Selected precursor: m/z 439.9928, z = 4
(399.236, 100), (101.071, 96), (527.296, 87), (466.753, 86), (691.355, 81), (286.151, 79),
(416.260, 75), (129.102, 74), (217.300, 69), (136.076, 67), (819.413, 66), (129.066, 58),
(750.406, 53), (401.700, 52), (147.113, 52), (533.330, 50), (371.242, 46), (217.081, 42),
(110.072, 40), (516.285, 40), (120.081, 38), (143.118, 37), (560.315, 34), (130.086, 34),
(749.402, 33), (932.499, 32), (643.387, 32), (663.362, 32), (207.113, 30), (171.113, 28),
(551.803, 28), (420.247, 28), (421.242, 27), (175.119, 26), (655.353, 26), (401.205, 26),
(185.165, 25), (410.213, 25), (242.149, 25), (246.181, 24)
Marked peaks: 101.071 (immonium Q); 129.102 (y_1-H2O); 130.086 (y_1-NH3); 143.118 (internal AV-CO); 147.113 (y_1); 171.113 (internal AV); 242.149 (internal LQ); 286.151 (b_2); 371.242 (a_3); 399.236 (b_3); 401.205 (y_6-H2O²⁺); 401.700 (y_6-NH3²⁺); 410.213 (y_6²⁺); 466.753 (y_7²⁺); 516.285 (y_8²⁺); 527.296 (b_4); 551.803 (y_9²⁺); 560.315 (y_4); 655.353 (b_5); 691.355 (y_5); 819.413 (y_6); 932.499 (y_7)
ID: RELQQAVLQMEQRK
Match confidence: 99%
Close rivals: none found
PTMs: none; Molecular formula: C73H129N25O23S; Calculated mass: 1755.9414 Da; Mass error: +0.4 ppm; Share of listed intensity explained: 61%; From protein: Nucleobindin-1 (Nucb1, Q02819); Position in protein: 386-399; Taxon: Mus musculus; Precursor neutral mass: 1755.942 Da

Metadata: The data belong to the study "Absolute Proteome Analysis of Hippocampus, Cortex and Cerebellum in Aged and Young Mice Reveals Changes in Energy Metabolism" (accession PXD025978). Sample source (organism): Mus musculus. Sample conditions: strain: C57BL/10J; extract: SDS lysate, MED FASP LysC and trypsin digest. Digest: trypsin. The mass spectrometer used was Q Exactive HF, with HCD as the fragmentation method.